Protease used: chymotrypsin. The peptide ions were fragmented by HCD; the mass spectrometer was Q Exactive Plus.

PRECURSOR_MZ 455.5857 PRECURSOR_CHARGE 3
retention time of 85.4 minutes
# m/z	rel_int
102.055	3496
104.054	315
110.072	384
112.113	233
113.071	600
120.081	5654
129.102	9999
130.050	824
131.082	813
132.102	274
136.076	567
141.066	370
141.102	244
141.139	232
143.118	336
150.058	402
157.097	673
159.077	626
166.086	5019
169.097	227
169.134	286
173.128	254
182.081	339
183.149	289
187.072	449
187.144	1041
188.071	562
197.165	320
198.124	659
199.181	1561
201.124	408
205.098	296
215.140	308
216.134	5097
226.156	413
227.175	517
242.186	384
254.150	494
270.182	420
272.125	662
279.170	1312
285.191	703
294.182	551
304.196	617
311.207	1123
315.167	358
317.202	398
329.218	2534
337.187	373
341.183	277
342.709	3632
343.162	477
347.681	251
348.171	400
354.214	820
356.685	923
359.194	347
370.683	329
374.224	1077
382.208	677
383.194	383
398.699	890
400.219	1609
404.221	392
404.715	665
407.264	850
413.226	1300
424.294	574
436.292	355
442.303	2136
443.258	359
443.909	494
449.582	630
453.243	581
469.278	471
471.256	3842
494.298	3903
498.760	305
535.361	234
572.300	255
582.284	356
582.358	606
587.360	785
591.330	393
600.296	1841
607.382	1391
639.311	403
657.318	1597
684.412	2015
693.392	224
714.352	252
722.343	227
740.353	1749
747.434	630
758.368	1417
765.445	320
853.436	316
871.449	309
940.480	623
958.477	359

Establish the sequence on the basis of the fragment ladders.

Taking the precursor at m/z 455.5857 with its charge of 3+, we get a neutral mass of 1363.735 Da.

We read the y series from the C-terminus, starting from water plus a proton (19.018):
y1 166.086: +147.068 = F
y2 279.170: +113.084 = L/I
y3 407.264: +128.094 = K
y4 494.298: +87.034 = S
y5 607.382: +113.084 = L/I
y7 765.445: +158.063 = a mass that would fit A + S, or G + T
Remainder from the last y ion to MH+: 599.30 = an unread stretch

b series (read from the N-terminus; start 1.007, a proton):
b? 285.191: +284.184 = a mass that would fit K + R
b? 400.219: +115.028 = D
b? 471.256: +71.037 = A
b? 600.296: +129.040 = a mass that would fit E
b? 657.318: +57.022 = G
b? 758.368: +101.050 = T
b? 871.449: +113.081 = L/I
b? 958.477: +87.028 = S
Final b -> MH+ less water: 388.25 = an unread stretch

Reading, N- to C-terminus: {284.184}DA{129.040}GTLSKLF (unresolved stretches are given as masses). L is written for L/I.

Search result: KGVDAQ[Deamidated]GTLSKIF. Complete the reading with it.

The gap of 284.184 is KGV, calculated 284.185.
The gap of 129.040 is Q[Deamidated], calculated 129.043.
The peptide's calculated mass is 1363.735 Da.

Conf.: 99%
Peak identities:
Imm-F: 120.081
y1: 166.086
b2-17: 169.097
internal GVD: 272.125
y2: 279.170
b3: 285.191
y5^2: 304.196
internal LSK-18: 311.207
internal LSK: 329.218
internal GVDA: 343.162
internal GTLS: 359.194
b8-18^2: 370.683
y7-18^2: 374.224
b4-18: 382.208
b4-17: 383.194
b4: 400.219
y3: 407.264
internal LSKI: 442.303
a5: 443.258
precursor-18^3: 449.582
b5-18: 453.243
b5: 471.256
y4: 494.298
a6: 572.300
b6-18: 582.284
b12-18^2: 591.330
b6: 600.296
y5: 607.382
b7-18: 639.311
b7: 657.318
b8-18: 740.353
y7-18: 747.434
b8: 758.368
y7: 765.445
b9-18: 853.436
b9: 871.449
b10-18: 940.480
b10: 958.477